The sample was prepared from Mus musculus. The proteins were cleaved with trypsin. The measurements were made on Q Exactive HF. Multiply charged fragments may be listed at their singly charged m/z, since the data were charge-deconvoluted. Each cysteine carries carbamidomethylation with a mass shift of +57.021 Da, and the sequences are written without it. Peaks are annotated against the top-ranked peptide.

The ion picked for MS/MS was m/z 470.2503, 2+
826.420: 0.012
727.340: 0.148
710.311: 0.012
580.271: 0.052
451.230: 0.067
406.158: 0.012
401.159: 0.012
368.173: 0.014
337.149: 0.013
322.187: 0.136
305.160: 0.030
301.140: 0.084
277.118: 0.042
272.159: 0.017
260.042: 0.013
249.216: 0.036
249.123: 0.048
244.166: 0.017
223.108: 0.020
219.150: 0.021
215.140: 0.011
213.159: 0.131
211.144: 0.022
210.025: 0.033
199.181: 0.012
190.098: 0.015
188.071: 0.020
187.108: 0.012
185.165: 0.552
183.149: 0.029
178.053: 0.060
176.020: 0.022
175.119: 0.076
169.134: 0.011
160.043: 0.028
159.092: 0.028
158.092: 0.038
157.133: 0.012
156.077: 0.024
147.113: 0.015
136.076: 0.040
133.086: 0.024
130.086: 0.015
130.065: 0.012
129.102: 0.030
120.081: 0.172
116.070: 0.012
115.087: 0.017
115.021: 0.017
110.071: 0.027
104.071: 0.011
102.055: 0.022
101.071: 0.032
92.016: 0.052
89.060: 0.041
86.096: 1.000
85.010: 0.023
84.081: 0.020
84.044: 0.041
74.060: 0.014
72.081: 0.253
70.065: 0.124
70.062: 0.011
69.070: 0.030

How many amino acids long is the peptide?
Residues: 7.

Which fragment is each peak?
y1 +R = 175.12, y2 +F = 322.19, y3 +E = 451.23, y5 +EF = 727.34, b2 +LV = 213.16, y1-NH3 = 158.09, y2-NH3 = 305.16, y5-NH3 = 710.31, a2 = 185.17, int EF-CO = 249.12, int EF = 277.12, int EFE = 406.16, imm(V) = 72.08, imm(E-H2O) = 84.04, imm(L/I) = 86.10, imm(E) = 102.06, imm(F) = 120.08

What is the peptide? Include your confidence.
LVEFEFR
Certainty: 0.95

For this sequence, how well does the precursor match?
The expected m/z is 470.2504, making the error -0.1 ppm.

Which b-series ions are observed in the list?
b2.

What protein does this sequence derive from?
Laminin subunit alpha-2 (Lama2, Q60675), residues 2959 to 2965.